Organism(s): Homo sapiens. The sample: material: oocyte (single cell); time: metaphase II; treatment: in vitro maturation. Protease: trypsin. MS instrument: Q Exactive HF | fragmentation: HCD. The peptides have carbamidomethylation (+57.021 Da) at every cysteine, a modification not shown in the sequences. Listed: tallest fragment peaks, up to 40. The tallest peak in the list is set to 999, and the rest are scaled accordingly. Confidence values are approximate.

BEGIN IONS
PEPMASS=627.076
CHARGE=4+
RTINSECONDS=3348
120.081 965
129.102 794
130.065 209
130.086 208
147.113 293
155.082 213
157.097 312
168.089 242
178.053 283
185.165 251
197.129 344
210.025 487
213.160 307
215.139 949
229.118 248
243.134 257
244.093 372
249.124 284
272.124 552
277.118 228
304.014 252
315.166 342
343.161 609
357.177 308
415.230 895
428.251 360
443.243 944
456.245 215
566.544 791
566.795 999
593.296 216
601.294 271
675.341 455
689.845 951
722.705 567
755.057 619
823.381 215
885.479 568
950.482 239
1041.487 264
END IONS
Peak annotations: 147.113 y1, 675.341 y6, 885.479 y8, 443.243 y8++, 593.296 y11++, 722.705 y20+++, 755.057 y21+++, 566.544 y21++++, 243.134 b2, 129.102 y1-H2O, 130.086 y1-NH3, 315.166 y3-H2O, 215.139 a2, 566.795 y21++++ isotope
Top candidate: ELPPGVEELLN(+0.98)KGQDPLADRGEK
Match confidence: moderate
Precursor neutral mass: 2504.275 Da